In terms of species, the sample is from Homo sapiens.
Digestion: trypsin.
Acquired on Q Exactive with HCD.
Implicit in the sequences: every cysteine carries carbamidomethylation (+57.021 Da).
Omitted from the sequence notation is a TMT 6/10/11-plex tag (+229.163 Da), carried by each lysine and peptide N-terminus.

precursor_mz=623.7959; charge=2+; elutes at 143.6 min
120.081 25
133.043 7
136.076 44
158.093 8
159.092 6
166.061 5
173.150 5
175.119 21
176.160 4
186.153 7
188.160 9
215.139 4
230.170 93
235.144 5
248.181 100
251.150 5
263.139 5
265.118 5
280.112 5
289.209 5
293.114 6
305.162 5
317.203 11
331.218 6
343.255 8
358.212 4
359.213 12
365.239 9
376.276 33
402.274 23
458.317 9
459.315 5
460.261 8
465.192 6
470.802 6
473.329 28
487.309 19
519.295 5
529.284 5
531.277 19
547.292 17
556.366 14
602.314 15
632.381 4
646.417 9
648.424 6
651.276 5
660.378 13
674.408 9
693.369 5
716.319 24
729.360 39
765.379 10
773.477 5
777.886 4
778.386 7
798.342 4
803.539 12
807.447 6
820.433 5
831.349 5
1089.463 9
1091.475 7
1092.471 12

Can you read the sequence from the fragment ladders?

The neutral mass calculated from the precursor m/z 623.7959 and charge 2+ is 1245.577 Da.

Starting from water plus a proton (19.018), the y series reads from the C-terminus:
y1 175.119: +156.101 = R
y? 716.319: +541.200 = a gap, left open
y? 831.349: +115.030 = D
Last y ion to MH+: 415.24 = W with the terminal +229.16

b series | from N-terminus | start H+ (1.007):
b2 531.277: +530.270 = perhaps D + W, after taking off the terminal +229.16 (order unknown)
b3 602.314: +71.037 = A
b4 765.379: +163.065 = Y
What is left from the last b ion to MH+ less water: 463.19 = a gap, left open

From b 765.379, y 175.119 and the neutral mass: 307.09 = perhaps C(+57.02) + F (order unknown)

The steps fix WDAY[307.09]R, where a mass stands for residues that they leave open.

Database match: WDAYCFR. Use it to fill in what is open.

C(+57.02)F accounts for the 307.09 gap (calc. 307.099).
The peptide's calculated mass is 1245.580 Da.

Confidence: 99%
What each peak is: 230.170 -> intact tag | 136.076 -> immonium Y | 120.081 -> immonium F | 716.319 -> y5+ | 175.119 -> y1+ | 531.277 -> b2+ | 602.314 -> b3+ | 765.379 -> b4+ | 158.093 -> y1-NH3+ | 133.043 -> immonium C(cam) | 159.092 -> immonium W | 465.192 -> y3-NH3+ | 831.349 -> y6+ | 305.162 -> y2-NH3+